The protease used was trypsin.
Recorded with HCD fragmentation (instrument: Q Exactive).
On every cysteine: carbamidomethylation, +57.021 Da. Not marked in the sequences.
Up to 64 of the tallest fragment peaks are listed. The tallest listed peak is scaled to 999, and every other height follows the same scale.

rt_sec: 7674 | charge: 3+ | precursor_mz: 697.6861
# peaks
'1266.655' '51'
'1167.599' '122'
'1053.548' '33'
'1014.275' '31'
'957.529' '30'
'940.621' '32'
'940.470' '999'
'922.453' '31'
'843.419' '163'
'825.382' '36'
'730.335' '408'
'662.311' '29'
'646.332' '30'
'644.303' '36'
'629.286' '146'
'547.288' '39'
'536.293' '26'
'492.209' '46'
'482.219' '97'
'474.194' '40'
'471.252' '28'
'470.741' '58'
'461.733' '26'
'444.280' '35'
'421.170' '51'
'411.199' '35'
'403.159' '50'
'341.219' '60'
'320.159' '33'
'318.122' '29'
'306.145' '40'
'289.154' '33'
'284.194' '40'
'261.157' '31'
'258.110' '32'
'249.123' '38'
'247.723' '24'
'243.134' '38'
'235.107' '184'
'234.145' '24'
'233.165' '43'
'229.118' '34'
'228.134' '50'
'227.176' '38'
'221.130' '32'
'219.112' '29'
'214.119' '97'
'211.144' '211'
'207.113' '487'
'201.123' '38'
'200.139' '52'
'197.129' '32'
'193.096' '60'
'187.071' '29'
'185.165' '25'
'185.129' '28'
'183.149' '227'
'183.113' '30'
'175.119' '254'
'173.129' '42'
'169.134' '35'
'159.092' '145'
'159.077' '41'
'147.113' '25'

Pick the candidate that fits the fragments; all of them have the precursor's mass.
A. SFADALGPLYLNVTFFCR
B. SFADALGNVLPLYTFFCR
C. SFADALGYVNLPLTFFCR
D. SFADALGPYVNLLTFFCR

Chosen: C (SFADALGYVNLPLTFFCR). How many b and y ions does each candidate match? 9 for A, 9 for B, 16 for C and 10 for D.

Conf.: 99%
Peak assignments:
175.119,y1+
482.219,y3+
629.286,y4+
730.335,y5+
843.419,y6+
940.470,y7+
470.741,y7++
1053.548,y8+
1167.599,y9+
1266.655,y10+
235.107,b2+
306.145,b3+
421.170,b4+
492.209,b5+
662.311,b7+
825.382,b8+
318.122,y2-NH3+
922.453,y7-H2O+
461.733,y7-H2O++
403.159,b4-H2O+
474.194,b5-H2O+
644.303,b7-H2O+
207.113,a2+
159.077,internal AD-CO
183.149,internal LP-CO
185.129,internal AL
187.071,internal AD
200.139,internal NL-CO
211.144,internal LP
214.119,internal VN
219.112,internal FA
221.130,internal TF-CO
228.134,internal NL
249.123,internal TF
258.110,internal ADA
320.159,internal GYV